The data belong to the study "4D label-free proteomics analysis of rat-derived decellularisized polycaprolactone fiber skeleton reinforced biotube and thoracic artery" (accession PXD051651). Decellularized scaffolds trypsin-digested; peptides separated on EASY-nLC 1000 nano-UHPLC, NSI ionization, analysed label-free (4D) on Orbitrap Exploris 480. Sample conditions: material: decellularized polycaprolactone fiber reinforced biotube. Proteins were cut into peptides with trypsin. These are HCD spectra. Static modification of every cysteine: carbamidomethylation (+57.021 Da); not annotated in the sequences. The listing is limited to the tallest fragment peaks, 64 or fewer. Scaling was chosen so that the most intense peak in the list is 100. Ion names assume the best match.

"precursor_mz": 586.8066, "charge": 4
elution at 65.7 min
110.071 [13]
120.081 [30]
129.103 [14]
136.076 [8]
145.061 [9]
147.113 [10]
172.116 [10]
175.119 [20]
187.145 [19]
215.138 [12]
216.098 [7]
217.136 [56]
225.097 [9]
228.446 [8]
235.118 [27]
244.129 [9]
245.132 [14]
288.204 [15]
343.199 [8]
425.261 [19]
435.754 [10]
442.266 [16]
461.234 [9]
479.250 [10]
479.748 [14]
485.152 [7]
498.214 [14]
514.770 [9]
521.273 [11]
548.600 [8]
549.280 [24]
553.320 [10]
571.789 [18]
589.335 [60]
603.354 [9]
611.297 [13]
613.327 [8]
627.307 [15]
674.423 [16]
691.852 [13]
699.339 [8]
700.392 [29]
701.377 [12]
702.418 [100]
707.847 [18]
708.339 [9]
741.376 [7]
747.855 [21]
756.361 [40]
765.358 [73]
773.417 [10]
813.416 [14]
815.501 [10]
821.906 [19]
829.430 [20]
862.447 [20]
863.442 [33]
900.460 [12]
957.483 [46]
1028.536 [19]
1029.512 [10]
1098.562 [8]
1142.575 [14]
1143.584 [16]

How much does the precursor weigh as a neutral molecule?
Subtract 1.00728 from the m/z and multiply the result by 4: 2343.197 Da.

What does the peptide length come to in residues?
Length: 21 residues.

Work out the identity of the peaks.
110.071 → H immonium
120.081 → F immonium
145.061 → GS internal
175.119 → y1
216.098 → SQ internal
244.129 → b2
288.204 → y2
343.199 → b3
425.261 → y3
442.266 → b4
479.250 → y8²⁺
514.770 → y9²⁺
553.320 → y4
571.789 → y10²⁺
589.335 → b5
627.307 → y11-NH3²⁺
674.423 → a6
699.339 → y13-NH3²⁺
700.392 → y5
702.418 → b6
707.847 → y13²⁺
756.361 → y14-H2O²⁺
765.358 → y14²⁺
815.501 → b7
821.906 → y15²⁺
829.430 → y6
900.460 → y7
957.483 → y8
1028.536 → y9
1142.575 → y10
1143.584 → y10 iso1

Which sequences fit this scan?
1) KDVVFLIDGSQNAGAEFQHIR: 0.99

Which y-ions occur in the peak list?
y1, y2, y3, y4, y5, y6, y7, y8, y9, y10, y13, y14 and y15.

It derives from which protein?
Collagen alpha-3(VI) chain (Col6a3, A0A8I6AHL9), residues 1230 to 1250 (other genes whose proteins hold it: 1).

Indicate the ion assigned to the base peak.
The peak at m/z 702.418 comes from b6, that is, the first 6 residues (KDVVFL), charge 1+.